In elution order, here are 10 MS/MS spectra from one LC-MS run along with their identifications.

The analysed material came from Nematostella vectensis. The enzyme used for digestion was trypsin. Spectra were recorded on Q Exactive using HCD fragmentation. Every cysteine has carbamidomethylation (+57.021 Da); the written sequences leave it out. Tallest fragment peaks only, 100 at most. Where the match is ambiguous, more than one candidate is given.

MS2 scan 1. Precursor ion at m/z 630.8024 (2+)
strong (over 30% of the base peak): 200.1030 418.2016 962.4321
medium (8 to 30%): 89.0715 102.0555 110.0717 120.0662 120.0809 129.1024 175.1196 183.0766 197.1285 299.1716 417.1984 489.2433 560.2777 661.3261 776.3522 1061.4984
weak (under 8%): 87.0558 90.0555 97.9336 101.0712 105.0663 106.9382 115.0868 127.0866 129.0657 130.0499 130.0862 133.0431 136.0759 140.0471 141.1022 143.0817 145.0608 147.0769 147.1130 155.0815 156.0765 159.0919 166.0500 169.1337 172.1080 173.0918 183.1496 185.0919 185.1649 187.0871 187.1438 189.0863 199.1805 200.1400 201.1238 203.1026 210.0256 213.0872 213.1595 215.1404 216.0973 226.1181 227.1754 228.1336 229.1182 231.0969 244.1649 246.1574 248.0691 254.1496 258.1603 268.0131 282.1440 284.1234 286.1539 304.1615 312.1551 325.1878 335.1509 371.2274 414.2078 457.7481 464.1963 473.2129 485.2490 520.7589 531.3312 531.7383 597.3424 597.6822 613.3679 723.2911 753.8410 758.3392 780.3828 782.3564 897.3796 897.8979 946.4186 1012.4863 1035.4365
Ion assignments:
175.1196 → y1 +R
304.1615 → y2 +E
489.2433 → y4 +GQ
560.2777 → y5 +A
661.3261 → y6 +T
776.3522 → y7 +D
962.4321 → y8 +W
1061.4984 → y9 +V
200.1030 → b2 +AQ
299.1716 → b3 +V
485.2490 → b4 +W
286.1539 → y2-H2O
414.2078 → y3-H2O
758.3392 → y7-H2O
183.0766 → b2-NH3
282.1440 → b3-NH3
172.1080 → a2
129.0657 → int AG
155.0815 → int TA-H2O
173.0918 → int TA
200.1400 → int QV-CO
228.1336 → int QV
101.0712 → imm Q
102.0555 → imm E
159.0919 → imm W
Best candidate: AQVWDTAGQER
Confidence: very high
Next best: nothing close

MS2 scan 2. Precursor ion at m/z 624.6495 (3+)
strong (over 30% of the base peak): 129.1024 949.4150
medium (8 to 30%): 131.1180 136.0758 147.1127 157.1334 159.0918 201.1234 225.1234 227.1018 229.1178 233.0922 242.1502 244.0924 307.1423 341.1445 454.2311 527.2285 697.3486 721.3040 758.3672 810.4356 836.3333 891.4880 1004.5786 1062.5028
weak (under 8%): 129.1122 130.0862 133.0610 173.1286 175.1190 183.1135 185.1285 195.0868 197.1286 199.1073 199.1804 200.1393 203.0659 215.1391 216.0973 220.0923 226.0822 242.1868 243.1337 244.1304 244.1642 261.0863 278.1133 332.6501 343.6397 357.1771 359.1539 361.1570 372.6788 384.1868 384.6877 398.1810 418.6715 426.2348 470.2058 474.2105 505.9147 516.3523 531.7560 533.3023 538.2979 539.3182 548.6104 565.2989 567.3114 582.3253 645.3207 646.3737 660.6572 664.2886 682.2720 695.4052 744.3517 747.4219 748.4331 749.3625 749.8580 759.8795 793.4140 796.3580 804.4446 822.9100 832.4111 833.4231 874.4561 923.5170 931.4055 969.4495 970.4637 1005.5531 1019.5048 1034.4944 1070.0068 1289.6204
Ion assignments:
147.1127 → y1 +K
307.1423 → y2 +C
470.2058 → y3 +Y
527.2285 → y4 +G
664.2886 → y5 +H
332.6501 → y5^2
721.3040 → y6 +G
361.1570 → y6^2
836.3333 → y7 +D
418.6715 → y7^2
949.4150 → y8 +L
1062.5028 → y9 +L
531.7560 → y9^2
1289.6204 → y11 +NL
645.3207 → y11^2
758.3672 → y13^2 +PE
505.9147 → y13^3
548.6104 → y14^3 +K
229.1178 → b2 +DL
697.3486 → b6
810.4356 → b7 +L
923.5170 → b8 +L
129.1024 → y1-H2O
130.0862 → y1-NH3
931.4055 → y8-H2O
749.3625 → y13-H2O^2
749.8580 → y13-NH3^2
565.2989 → b5-H2O
793.4140 → b7-NH3
567.3114 → b10-H2O^2
201.1234 → a2
341.1445 → int PEN
357.1771 → int ENL
454.2311 → int PENL
136.0758 → imm Y
Best candidate: DLKPENLLLDGHGYCK
Confidence: very high
Next best: nothing close

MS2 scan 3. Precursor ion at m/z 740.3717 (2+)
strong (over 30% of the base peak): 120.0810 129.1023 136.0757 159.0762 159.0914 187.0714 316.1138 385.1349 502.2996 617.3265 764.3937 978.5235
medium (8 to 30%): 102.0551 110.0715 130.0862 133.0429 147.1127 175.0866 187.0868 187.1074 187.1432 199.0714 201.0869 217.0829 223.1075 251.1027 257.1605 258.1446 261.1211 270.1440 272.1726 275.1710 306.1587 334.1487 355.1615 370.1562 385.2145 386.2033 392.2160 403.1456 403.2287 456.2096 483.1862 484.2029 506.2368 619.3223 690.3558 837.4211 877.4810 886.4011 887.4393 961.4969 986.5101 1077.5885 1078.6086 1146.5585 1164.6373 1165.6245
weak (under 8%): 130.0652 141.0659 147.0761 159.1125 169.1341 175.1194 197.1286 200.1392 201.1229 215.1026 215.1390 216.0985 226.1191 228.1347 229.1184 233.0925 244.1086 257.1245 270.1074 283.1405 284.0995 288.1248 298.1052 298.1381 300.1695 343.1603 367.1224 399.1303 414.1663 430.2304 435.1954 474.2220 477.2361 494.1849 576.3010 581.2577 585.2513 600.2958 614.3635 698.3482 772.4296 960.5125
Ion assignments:
147.1127 → y1 +K
275.1710 → y2 +Q
403.2287 → y3 +Q
502.2996 → y4 +V
617.3265 → y5 +D
764.3937 → y6 +F
877.4810 → y7 +L
978.5235 → y8 +T
1077.5885 → y9 +V
1164.6373 → y10 +S
187.0714 → b2 +DA
316.1138 → b3 +E
403.1456 → b4 +S
129.1023 → y1-H2O
130.0862 → y1-NH3
257.1605 → y2-H2O
258.1446 → y2-NH3
386.2033 → y3-NH3
600.2958 → y5-NH3
960.5125 → y8-H2O
961.4969 → y8-NH3
298.1052 → b3-H2O
385.1349 → b4-H2O
484.2029 → b5-H2O
585.2513 → b6-H2O
159.0762 → a2
159.1125 → int SV-CO
187.1074 → int SV
187.1432 → int TL-CO
197.1286 → int TL-H2O
199.0714 → int ES-H2O
200.1392 → int VQ-CO
201.0869 → int AE
201.1229 → int VT
215.1026 → int DV
215.1390 → int TL
217.0829 → int ES
228.1347 → int VQ
257.1245 → int QQ
343.1603 → int DVQ
477.2361 → int TLFD
102.0551 → imm E
120.0810 → imm F
Best candidate: DAESVTLFDVQQK
Confidence: very high
Next best: nothing close

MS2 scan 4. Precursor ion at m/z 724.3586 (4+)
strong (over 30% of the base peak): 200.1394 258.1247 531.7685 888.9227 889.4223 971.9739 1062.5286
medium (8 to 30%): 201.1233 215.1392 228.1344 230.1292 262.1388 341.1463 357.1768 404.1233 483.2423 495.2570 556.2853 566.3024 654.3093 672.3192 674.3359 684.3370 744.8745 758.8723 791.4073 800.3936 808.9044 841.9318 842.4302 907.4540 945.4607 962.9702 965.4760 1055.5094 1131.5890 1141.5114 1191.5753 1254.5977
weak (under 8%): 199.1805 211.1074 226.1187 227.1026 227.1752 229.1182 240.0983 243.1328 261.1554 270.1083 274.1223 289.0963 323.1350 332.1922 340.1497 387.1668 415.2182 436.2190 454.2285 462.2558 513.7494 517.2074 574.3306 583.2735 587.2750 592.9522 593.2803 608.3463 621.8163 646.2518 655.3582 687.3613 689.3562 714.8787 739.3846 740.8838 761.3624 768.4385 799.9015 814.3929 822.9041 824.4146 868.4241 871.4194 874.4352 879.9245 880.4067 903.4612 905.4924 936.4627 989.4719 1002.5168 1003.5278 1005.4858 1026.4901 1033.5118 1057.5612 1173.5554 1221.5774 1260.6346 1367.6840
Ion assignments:
261.1554 → y2 +NK
332.1922 → y3 +A
556.2853 → y5 +SH
655.3582 → y6 +V
768.4385 → y7 +L
905.4924 → y8 +H
1131.5890 → y10 +PE
566.3024 → y10^2
1260.6346 → y11 +E
687.3613 → y12^2 +I
744.8745 → y13^2 +D
808.9044 → y14^2 +Q
888.9227 → y15^2 +C
592.9522 → y15^3
945.4607 → y16^2 +I
1055.5094 → y18^2 +GY
672.3192 → b6
842.4302 → b8 +IG
1005.4858 → b9 +Y
621.8163 → y11-H2O^2
799.9015 → y14-H2O^2
800.3936 → y14-NH3^2
879.9245 → y15-H2O^2
880.4067 → y15-NH3^2
936.4627 → y16-H2O^2
240.0983 → b2-H2O
341.1463 → b3-H2O
454.2285 → b4-H2O
583.2735 → b5-H2O
654.3093 → b6-H2O
824.4146 → b8-H2O
965.4760 → precursor^3
357.1768 → int QDI
404.1233 → int CQD
415.2182 → int TLEA
517.2074 → int ICQD
889.4223 → y15^2 isotope
Best candidate: EQTLEAIGYICQDIEPEHLVSHANK
Confidence: very high
Next best: nothing close

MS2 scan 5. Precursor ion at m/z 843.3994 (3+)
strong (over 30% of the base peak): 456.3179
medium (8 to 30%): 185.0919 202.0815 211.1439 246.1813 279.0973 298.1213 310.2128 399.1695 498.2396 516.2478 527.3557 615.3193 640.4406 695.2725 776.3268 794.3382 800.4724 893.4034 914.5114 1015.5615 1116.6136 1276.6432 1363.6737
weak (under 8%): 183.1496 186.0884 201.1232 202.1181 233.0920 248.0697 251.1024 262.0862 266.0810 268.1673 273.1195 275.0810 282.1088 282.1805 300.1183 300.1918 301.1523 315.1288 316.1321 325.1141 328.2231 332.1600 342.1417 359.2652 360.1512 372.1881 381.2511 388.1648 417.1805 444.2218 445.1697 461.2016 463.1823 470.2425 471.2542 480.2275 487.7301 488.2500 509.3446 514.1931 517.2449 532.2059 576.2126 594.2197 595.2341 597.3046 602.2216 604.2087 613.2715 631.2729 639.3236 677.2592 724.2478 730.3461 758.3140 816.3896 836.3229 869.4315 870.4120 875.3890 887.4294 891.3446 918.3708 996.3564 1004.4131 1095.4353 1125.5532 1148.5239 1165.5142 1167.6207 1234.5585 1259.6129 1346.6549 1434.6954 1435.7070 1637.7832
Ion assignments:
246.1813 → y2 +VK
359.2652 → y3 +L
456.3179 → y4 +P
527.3557 → y5 +A
640.4406 → y6 +L
800.4724 → y7 +C
914.5114 → y8 +N
1015.5615 → y9 +T
1116.6136 → y10 +T
1276.6432 → y11 +C
1363.6737 → y12 +S
1434.6954 → y13 +A
1125.5532 → y21^2
279.0973 → b2 +YD
463.1823 → b4 +PS
594.2197 → b5 +M
695.2725 → b6 +T
794.3382 → b7 +V
893.4034 → b8 +V
1165.5142 → b11 +SNA
1259.6129 → y11-NH3
1346.6549 → y12-NH3
445.1697 → b4-H2O
576.2126 → b5-H2O
677.2592 → b6-H2O
776.3268 → b7-H2O
875.3890 → b8-H2O
251.1024 → a2
183.1496 → int PL-CO
185.0919 → int PS
186.0884 → int NA
201.1232 → int TV
202.0815 → int SN
211.1439 → int PL
248.0697 → int SC
262.0862 → int CT
273.1195 → int SNA
275.0810 → int NC
282.1088 → int DPS-H2O
282.1805 → int LAP
298.1213 → int PSM-H2O
300.1183 → int DPS
300.1918 → int TVV
301.1523 → int VSN
310.2128 → int PLV
316.1321 → int PSM
360.1512 → int SNAS
372.1881 → int VSNA
381.2511 → int APLV
388.1648 → int NCL
417.1805 → int PSMT
516.2478 → int PSMTV
615.3193 → int PSMTVV
1435.7070 → y13 isotope
Best candidate: YDPSMTVVSNASCTTNCLAPLVK
Confidence: very high
Next best: nothing close

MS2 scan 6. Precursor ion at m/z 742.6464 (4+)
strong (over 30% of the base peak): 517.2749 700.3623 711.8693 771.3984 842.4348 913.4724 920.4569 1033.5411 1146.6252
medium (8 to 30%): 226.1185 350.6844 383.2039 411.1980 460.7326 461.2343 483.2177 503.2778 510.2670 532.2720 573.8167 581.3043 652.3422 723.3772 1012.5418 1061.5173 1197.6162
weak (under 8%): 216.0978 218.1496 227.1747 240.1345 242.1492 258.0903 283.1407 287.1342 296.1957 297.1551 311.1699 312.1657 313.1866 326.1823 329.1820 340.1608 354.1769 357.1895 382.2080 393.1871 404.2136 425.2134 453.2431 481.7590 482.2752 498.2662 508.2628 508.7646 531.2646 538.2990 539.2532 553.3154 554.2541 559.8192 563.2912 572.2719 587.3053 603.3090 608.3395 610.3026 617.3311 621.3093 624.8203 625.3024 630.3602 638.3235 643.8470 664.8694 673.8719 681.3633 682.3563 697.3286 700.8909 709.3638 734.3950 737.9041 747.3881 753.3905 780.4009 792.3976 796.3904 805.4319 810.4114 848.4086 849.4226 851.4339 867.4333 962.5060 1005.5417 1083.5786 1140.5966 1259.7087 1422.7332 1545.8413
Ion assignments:
218.1496 → y2 +AK
404.2136 → y4 +GE
461.2343 → y5 +G
532.2720 → y6 +A
603.3090 → y7 +A
700.3623 → y8 +P
350.6844 → y8^2
771.3984 → y9 +A
842.4348 → y10 +A
913.4724 → y11 +A
1012.5418 → y12 +V
1083.5786 → y13 +A
1140.5966 → y14 +G
1197.6162 → y15 +G
1422.7332 → y18 +PGA
711.8693 → y18^2
747.3881 → y19^2 +A
313.1866 → b3 +ALQ
621.3093 → b6 +GHN
734.3950 → b7 +I
805.4319 → b8 +A
920.4569 → b9 +D
460.7326 → b9^2
1033.5411 → b10 +L
517.2749 → b10^2
1146.6252 → b11 +I
573.8167 → b11^2
1259.7087 → b12 +L
630.3602 → b12^2
673.8719 → b13^2 +S
737.9041 → b15^2 +AG
1545.8413 → b16 +A
329.1820 → y3-H2O
682.3563 → y8-H2O
753.3905 → y9-H2O
498.2662 → y12-NH3^2
508.7646 → b10-NH3^2
664.8694 → b13-H2O^2
1005.5417 → a10
216.0978 → int SAG
226.1185 → int GAP
227.1747 → int LI
240.1345 → int AAP
242.1492 → int LQ
283.1407 → int GAPG
287.1342 → int SAGA
297.1551 → int AGAP
311.1699 → int AAAP
340.1608 → int PGAGG
354.1769 → int PAAGG
411.1980 → int PGAGGA
483.2177 → int PAAGGE
Best candidate: ALQGHNIADLILSAGAPGAGGAVAAAPAAGGEAK
Confidence: very high
Next best: nothing close

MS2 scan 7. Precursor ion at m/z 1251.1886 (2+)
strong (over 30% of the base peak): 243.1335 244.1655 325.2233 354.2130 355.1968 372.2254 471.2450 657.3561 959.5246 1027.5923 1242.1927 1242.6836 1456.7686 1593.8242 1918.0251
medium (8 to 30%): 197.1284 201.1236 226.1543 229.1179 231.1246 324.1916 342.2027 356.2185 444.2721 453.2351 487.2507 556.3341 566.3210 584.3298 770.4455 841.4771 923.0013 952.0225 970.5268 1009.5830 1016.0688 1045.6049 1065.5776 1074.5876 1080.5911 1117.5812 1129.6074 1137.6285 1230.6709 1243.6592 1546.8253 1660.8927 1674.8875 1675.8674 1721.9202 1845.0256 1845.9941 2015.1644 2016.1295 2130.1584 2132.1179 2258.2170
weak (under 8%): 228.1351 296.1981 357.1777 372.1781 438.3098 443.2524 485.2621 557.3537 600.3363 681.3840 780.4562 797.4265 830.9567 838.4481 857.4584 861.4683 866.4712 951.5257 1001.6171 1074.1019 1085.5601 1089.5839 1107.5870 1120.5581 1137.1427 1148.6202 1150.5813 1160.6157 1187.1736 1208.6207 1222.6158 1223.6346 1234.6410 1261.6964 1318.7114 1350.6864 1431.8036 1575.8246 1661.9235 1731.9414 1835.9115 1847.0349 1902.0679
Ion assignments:
244.1655 → y2 +PK
372.2254 → y3 +Q
487.2507 → y4 +D
600.3363 → y5 +I
657.3561 → y6 +G
770.4455 → y7 +L
841.4771 → y8 +A
970.5268 → y9 +E
1117.5812 → y10 +F
1230.6709 → y11 +L
1456.7686 → y13 +PE
1593.8242 → y14 +H
797.4265 → y14^2
1721.9202 → y15 +K
861.4683 → y15^2
1918.0251 → y17 +PV
959.5246 → y17^2
1016.0688 → y18^2 +L
1080.5911 → y19^2 +E
1137.1427 → y20^2 +I
229.1179 → b2 +EV
342.2027 → b3 +I
471.2450 → b4 +E
584.3298 → b5 +L
681.3840 → b6 +P
780.4562 → b7 +V
1045.6049 → b9 +KH
1660.8927 → b14
830.9567 → b14^2
1731.9414 → b15 +A
866.4712 → b15^2
1845.0256 → b16 +L
923.0013 → b16^2
1902.0679 → b17 +G
951.5257 → b17^2
2130.1584 → b19 +ID
1065.5776 → b19^2
2258.2170 → b20 +Q
1129.6074 → b20^2
226.1543 → y2-H2O
354.2130 → y3-H2O
355.1968 → y3-NH3
1575.8246 → y14-H2O
324.1916 → b3-H2O
453.2351 → b4-H2O
566.3210 → b5-H2O
1027.5923 → b9-H2O
857.4584 → b15-H2O^2
201.1236 → a2
443.2524 → a4
556.3341 → a5
1242.1927 → precursor-H2O^2
1242.6836 → precursor-NH3^2
197.1284 → int PV
243.1335 → int IE
325.2233 → int PVK
356.2185 → int IEL
357.1777 → int IDQ
438.3098 → int LPVK
952.0225 → b17^2 isotope
Best candidate: EVIELPVKHPELFEALGIDQPK
Confidence: very high
Next best: nothing close

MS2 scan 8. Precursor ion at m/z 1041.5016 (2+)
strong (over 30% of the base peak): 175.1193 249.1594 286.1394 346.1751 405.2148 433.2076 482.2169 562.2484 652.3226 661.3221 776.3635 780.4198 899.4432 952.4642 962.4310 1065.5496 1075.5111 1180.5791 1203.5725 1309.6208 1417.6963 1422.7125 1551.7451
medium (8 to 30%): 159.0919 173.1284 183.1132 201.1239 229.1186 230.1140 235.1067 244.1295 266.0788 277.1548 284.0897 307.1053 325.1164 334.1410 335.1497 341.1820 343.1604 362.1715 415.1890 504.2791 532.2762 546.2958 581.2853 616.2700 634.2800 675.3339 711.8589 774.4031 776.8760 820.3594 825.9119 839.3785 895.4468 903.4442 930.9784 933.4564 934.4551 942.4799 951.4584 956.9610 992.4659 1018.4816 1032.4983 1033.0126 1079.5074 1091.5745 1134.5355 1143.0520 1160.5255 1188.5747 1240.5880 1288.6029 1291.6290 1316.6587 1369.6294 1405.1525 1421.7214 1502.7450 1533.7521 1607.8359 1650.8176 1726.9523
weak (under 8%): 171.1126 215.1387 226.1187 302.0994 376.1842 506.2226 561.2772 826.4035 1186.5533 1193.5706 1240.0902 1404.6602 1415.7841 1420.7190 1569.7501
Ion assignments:
175.1193 → y1 +R
661.3221 → y6
776.3635 → y7 +D
962.4310 → y8 +W
1075.5111 → y9 +I
1203.5725 → y10 +Q
1316.6587 → y11 +L
1417.6963 → y12 +T
229.1186 → b2 +LD
286.1394 → b3 +G
415.1890 → b4 +E
1186.5533 → y10-NH3
1288.6029 → b11-H2O
201.1239 → a2
1032.4983 → precursor-H2O^2
230.1140 → int TAG
284.0897 → int DGE-H2O
302.0994 → int DGE
159.0919 → imm W
Best candidate: LDGESYTLQIWDTAGQER
Confidence: high
Next best: nothing close

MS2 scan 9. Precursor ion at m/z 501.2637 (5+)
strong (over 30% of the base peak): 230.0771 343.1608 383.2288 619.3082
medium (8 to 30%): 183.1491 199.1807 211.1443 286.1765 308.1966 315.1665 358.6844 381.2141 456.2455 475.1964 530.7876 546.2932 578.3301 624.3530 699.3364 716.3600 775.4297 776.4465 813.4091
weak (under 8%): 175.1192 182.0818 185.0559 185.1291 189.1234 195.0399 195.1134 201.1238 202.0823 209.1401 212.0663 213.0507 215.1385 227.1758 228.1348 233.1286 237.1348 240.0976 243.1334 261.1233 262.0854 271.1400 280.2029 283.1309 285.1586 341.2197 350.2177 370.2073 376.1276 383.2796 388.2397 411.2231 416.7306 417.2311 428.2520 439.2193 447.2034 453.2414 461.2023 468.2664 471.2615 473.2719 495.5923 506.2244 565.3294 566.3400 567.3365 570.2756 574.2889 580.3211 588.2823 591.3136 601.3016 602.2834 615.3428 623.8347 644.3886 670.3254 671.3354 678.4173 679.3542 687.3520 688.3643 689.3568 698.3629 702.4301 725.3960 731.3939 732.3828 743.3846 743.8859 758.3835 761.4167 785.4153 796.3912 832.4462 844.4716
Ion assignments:
175.1192 → y1 +R
468.2664 → y4 +HVG
567.3365 → y5 +V
624.3530 → y6 +G
761.4167 → y7 +H
381.2141 → y7^2
832.4462 → y8 +A
416.7306 → y8^2
473.2719 → y9^2 +I
530.7876 → y10^2 +D
580.3211 → y11^2 +V
623.8347 → y12^2 +S
262.0854 → b2 +TC
376.1276 → b3 +N
475.1964 → b4 +V
588.2823 → b5 +L
687.3520 → b6 +V
758.3835 → b7 +A
679.3542 → y13-NH3^2
743.3846 → y14-NH3^2
570.2756 → b5-H2O
670.3254 → b6-NH3
447.2034 → a4
Best candidate: TCNVLVALEQQSVDIAHGVHVGR
Confidence: high
Next best: nothing close

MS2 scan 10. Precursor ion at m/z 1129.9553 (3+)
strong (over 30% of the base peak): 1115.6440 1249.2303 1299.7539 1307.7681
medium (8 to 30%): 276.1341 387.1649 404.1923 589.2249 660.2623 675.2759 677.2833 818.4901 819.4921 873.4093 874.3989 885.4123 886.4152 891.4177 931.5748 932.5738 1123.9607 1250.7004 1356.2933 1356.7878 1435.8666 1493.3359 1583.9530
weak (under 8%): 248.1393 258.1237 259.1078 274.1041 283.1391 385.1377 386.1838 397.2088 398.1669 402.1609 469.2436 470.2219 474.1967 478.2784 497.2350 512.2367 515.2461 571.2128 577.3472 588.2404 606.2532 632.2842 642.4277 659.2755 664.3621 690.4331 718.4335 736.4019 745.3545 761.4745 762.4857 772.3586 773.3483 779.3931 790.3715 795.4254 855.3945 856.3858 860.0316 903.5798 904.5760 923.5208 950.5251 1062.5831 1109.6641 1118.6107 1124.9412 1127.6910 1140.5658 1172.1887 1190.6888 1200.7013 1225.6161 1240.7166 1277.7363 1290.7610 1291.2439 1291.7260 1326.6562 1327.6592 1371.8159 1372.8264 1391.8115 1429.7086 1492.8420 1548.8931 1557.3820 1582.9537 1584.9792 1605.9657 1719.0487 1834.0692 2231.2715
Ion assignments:
642.4277 → y6
1109.6641 → y11
1307.7681 → y13 +PT
1435.8666 → y14 +K
718.4335 → y14^2
1605.9657 → y16 +GI
1719.0487 → y17 +L
860.0316 → y17^2
1834.0692 → y18 +D
1115.6440 → y22^2
1172.1887 → y23^2 +L
1200.7013 → y24^2 +G
1249.2303 → y25^2 +P
1299.7539 → y26^2 +T
1356.2933 → y27^2 +L
1391.8115 → y28^2 +A
1492.8420 → y30^2 +SD
276.1341 → b2 +QF
404.1923 → b3 +Q
606.2532 → b5 +SD
677.2833 → b6 +A
790.3715 → b7 +L
891.4177 → b8 +T
1290.7610 → y13-NH3
1240.7166 → y25-NH3^2
1291.2439 → y26-NH3^2
258.1237 → b2-H2O
259.1078 → b2-NH3
386.1838 → b3-H2O
387.1649 → b3-NH3
474.1967 → b4-NH3
588.2404 → b5-H2O
589.2249 → b5-NH3
659.2755 → b6-H2O
660.2623 → b6-NH3
772.3586 → b7-H2O
773.3483 → b7-NH3
873.4093 → b8-H2O
874.3989 → b8-NH3
1140.5658 → b11-H2O
248.1393 → a2
1123.9607 → precursor-H2O^3
274.1041 → int SDA
397.2088 → int PGLE
402.1609 → int QSDA
512.2367 → int PGLED
1356.7878 → y27^2 isotope
1493.3359 → y30^2 isotope
Best candidate: QFQSDALTPGLPGLEDLGIKPTPLGAEAIAVLR
Confidence: very high
Next best: nothing close